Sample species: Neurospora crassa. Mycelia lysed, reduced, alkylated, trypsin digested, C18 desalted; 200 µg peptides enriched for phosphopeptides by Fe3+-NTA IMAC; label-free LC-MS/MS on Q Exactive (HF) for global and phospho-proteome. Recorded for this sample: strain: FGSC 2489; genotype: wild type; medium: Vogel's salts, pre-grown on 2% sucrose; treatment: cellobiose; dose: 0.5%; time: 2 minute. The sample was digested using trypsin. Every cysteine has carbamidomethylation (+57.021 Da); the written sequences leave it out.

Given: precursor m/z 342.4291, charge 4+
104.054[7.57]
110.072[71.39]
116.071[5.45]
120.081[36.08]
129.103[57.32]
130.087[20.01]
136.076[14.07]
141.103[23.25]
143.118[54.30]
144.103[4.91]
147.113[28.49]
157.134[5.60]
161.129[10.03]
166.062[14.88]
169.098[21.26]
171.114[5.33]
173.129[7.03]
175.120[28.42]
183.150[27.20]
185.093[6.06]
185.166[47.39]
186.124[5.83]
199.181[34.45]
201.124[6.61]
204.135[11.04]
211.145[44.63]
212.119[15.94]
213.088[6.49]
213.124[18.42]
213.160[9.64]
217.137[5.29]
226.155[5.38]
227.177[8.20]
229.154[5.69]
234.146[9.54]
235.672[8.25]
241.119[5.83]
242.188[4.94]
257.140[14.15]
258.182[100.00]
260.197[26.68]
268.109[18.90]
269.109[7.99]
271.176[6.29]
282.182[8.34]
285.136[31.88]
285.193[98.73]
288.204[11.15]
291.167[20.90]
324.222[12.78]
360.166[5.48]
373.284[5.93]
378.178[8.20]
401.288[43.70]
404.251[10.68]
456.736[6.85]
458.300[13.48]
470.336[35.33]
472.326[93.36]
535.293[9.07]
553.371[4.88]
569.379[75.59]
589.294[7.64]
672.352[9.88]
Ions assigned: 110.072 = immonium H; 129.103 = y1-H2O; 143.118 = a2; 120.081 = immonium F; 147.113 = y1; 291.167 = y3; 130.087 = y1-NH3; 204.135 = y2; 404.251 = y4; 672.352 = y6; 535.293 = y5; 378.178 = internal-HPE[Methyl]; 104.054 = immonium M; 456.736 = y8 2+; 186.124 = y2-H2O; 360.166 = internal-HPE[Methyl]-H2O; 171.114 = b2
Interpretation: GLFHPE[Methyl]HMISGK, 70%